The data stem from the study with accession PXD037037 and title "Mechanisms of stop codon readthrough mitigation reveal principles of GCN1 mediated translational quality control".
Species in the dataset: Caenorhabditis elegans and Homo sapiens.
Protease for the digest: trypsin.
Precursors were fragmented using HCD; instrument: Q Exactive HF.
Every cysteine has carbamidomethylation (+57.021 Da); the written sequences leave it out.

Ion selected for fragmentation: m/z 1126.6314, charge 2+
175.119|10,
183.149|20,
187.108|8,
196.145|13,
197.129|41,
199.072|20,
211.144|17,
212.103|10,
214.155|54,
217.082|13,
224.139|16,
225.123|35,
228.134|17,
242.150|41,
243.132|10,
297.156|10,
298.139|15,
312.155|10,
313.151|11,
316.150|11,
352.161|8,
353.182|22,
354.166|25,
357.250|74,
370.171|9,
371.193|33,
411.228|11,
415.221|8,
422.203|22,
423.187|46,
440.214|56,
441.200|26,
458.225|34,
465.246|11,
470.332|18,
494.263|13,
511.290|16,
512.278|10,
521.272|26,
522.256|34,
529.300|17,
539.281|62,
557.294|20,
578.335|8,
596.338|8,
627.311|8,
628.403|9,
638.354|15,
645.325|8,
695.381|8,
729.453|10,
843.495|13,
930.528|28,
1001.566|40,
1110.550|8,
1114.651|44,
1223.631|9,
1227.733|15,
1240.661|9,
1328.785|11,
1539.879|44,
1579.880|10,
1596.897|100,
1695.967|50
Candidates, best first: {"QIESVVGPNTIIASNTSALPIK": "very strong, 99%"}
Mods: none; Precursor error: +2.6 ppm; Intensity explained: 74%; Backbone bonds with an ion: 16 of 21; Protein match: Trifunctional enzyme subunit alpha, mitochondrial (ech-1.2, Q9GYT0); Order taken from the database: Q1-I2, P8-N9, S17-A18, P20-K22
Ions assigned: 183.15 (internal LP-CO), 187.11 (internal SV), 199.07 (internal ES-H2O), 211.14 (internal LP), 212.10 (internal PN), 214.16 (a2), 217.08 (internal ES), 224.14 (b2-H2O), 225.12 (b2-NH3), 242.15 (b2), 298.14 (internal ESV-H2O), 313.15 (internal PNT), 316.15 (internal ESV), 353.18 (b3-H2O), 354.17 (b3-NH3), 357.25 (y3), 370.17 (internal GPNT), 371.19 (b3), 415.22 (internal ESVV), 440.21 (b4-H2O), 441.20 (b4-NH3), 458.23 (b4), 470.33 (y4), 529.30 (a5), 539.28 (b5-H2O), 557.29 (b5), 628.40 (y6), 638.35 (b6-H2O), 729.45 (y7), 843.50 (y8), 930.53 (y9), 1001.57 (y10), 1114.65 (y11), 1227.73 (y12), 1328.79 (y13), 1539.88 (y15), 1579.88 (y16-NH3), 1596.90 (y16), 1695.97 (y17)